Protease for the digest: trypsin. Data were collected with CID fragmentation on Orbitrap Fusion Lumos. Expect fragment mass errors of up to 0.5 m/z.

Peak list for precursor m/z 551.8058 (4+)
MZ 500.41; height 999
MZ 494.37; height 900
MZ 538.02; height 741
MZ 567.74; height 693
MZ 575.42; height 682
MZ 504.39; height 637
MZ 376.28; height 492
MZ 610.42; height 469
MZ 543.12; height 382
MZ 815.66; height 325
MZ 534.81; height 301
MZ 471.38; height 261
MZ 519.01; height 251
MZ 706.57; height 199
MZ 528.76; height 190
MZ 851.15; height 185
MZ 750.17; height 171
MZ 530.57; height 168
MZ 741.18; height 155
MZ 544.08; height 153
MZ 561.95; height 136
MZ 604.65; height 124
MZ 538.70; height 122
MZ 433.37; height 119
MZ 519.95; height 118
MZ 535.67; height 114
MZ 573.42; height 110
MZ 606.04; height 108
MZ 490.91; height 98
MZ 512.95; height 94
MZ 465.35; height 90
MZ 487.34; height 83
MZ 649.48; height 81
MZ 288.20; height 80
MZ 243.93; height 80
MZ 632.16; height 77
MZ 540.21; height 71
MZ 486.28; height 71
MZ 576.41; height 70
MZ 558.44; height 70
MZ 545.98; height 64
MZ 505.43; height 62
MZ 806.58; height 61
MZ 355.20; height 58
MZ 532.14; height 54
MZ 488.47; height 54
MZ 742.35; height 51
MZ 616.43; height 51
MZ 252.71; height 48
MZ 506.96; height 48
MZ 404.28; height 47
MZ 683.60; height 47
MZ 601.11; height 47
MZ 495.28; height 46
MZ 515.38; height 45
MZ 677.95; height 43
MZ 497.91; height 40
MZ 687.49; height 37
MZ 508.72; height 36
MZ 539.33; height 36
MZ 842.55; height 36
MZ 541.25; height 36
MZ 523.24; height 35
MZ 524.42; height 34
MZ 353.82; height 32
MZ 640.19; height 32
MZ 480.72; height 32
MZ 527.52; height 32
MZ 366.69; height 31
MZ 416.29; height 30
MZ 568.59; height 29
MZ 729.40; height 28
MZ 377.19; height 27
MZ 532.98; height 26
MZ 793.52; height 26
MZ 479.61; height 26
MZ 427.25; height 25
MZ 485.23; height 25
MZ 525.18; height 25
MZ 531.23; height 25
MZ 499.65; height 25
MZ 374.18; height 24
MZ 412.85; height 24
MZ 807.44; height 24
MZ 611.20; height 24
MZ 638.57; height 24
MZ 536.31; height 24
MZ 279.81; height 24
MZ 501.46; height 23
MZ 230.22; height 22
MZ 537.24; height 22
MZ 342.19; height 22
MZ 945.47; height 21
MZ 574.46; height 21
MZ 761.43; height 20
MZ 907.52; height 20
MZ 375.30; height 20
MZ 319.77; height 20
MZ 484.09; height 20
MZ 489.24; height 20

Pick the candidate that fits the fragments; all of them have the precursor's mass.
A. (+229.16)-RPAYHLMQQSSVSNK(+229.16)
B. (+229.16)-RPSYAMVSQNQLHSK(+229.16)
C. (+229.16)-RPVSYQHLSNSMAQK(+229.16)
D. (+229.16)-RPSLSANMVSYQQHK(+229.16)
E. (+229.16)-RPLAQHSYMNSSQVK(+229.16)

(+229.16)-RPVSYQHLSNSMAQK(+229.16), candidate C.

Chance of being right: 0.99
Peak identities: 288.20: y3++, 376.28: y1, 377.19: y1 13C, 433.37: b9+++, 465.35: b2-H2O, 471.38: b10+++, 487.34: y2-NH3, 500.41: b11+++, 504.39: y2, 505.43: y2 13C, 512.95: y11+++, 567.74: b13+++, 575.42: y3, 576.41: y3 13C, 606.04: b8++, 610.42: b14+++, 649.48: b9++, 706.57: y4 or b10++, 741.18: b11-H2O++, 750.17: b11++, 793.52: y5, 815.66: b12++, 851.15: b13++, 907.52: y6